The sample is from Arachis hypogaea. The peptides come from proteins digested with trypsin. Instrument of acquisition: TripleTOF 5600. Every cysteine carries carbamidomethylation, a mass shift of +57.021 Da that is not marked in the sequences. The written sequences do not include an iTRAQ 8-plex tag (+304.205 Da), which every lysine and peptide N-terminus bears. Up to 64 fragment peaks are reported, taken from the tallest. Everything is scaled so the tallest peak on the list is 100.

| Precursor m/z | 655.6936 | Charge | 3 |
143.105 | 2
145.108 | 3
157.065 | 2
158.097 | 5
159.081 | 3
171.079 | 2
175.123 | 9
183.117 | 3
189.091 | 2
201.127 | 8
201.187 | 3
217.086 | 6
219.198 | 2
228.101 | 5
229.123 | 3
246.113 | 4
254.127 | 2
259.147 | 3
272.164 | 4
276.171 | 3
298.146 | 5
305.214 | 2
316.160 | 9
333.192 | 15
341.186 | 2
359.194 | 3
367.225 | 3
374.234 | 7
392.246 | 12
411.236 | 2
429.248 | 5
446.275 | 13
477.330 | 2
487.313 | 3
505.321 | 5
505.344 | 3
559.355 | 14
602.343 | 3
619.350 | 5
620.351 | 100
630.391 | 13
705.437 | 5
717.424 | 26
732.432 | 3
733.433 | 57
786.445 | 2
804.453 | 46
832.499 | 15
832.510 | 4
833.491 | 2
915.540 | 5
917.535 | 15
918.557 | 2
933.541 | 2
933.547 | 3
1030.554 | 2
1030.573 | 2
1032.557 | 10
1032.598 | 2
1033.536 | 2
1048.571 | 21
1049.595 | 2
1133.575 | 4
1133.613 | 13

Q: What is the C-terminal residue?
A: Arginine, symbol R.

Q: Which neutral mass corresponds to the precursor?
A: In daltons, 1964.059, from (m/z − 1.00728) × 3.

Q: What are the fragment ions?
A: 276.171 = y2; 333.192 = y3; 446.275 = y4; 559.355 = y5; 630.391 = y6; 717.424 = y7; 804.453 = y8; 917.535 = y9; 1032.557 = y10; 1133.613 = y11; 392.246 = b1; 505.321 = b2; 620.351 = b3; 733.433 = b4; 832.510 = b5; 933.547 = b6; 1048.571 = b7; 316.160 = y3-NH3; 429.248 = y4-NH3; 786.445 = y8-H2O; 487.313 = b2-H2O; 602.343 = b3-H2O; 915.540 = b6-H2O; 1030.573 = b7-H2O; 477.330 = a2; 705.437 = a4; 305.214 = whole tag

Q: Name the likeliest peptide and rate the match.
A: SLDLVTDLSSALLGTR, 0.99

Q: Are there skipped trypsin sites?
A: No missed cleavages.

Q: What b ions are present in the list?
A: b1, b2, b3, b4, b5, b6 and b7.

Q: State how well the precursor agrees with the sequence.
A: m/z (calc) = 655.7105; error = -25.8 ppm.